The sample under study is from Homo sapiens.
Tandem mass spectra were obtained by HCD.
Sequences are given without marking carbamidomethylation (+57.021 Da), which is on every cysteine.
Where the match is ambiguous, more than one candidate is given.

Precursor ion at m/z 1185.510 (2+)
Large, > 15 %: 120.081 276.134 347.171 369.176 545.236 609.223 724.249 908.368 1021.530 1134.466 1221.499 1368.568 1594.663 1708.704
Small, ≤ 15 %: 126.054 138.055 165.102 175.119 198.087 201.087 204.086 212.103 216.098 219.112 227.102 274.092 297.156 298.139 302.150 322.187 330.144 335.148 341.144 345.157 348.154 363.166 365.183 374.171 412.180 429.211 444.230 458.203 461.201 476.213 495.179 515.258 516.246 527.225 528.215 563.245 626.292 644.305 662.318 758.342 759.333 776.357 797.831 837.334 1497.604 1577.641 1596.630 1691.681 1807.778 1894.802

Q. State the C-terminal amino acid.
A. Arginine, i.e. R.

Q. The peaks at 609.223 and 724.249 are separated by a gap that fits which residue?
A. The peaks are 115.026 apart, matching aspartate (D) with residue mass 115.027.

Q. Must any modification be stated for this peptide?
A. No, none.

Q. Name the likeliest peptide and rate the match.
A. EAFQSVNPEFSPEALDNCCR
Reliability: 99%

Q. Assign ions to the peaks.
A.
m/z 1594.66: y13
m/z 1134.47: y9
m/z 1221.50: y10
m/z 1708.70: y14
m/z 276.13: int(FQ)
m/z 609.22: y4
m/z 120.08: immonium F
m/z 1368.57: y11
m/z 724.25: y5
m/z 908.37: y7
m/z 545.24: b5-H2O
m/z 347.17: int(AFQ)
m/z 201.09: b2
m/z 458.20: b4-H2O
m/z 837.33: y6
m/z 644.31: b6-H2O
m/z 330.14: b3-H2O
m/z 476.21: b4
m/z 298.14: int(PEA)
m/z 563.25: b5
m/z 348.15: b3
m/z 1894.80: y16
m/z 198.09: int(QS-H2O)
m/z 1807.78: y15
m/z 1691.68: y14-NH3
m/z 797.83: y13^2
m/z 776.36: b7
m/z 345.16: int(FQS-H2O)
m/z 216.10: int(QS)
m/z 495.18: y3
m/z 759.33: b7-NH3
m/z 227.10: int(PE)
m/z 1497.60: y12
m/z 1577.64: y13-NH3
m/z 363.17: int(FQS)
m/z 175.12: y1
m/z 662.32: b6
m/z 429.21: int(QSVN)
m/z 341.14: int(NPE)
m/z 374.17: int(PEF)
m/z 219.11: int(AF)
m/z 335.15: y2
m/z 461.20: int(PEFS)
m/z 212.10: int(NP)
m/z 758.34: b7-H2O

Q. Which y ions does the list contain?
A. y1, y2, y3, y4, y5, y6, y7, y9, y10, y11, y12, y13, y14, y15 and y16.

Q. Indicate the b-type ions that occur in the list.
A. b2, b3, b4, b5, b6 and b7.

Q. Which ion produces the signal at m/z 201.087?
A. The ion b2 accounts for m/z 201.087: the first 2 residues (EA), charge 1+.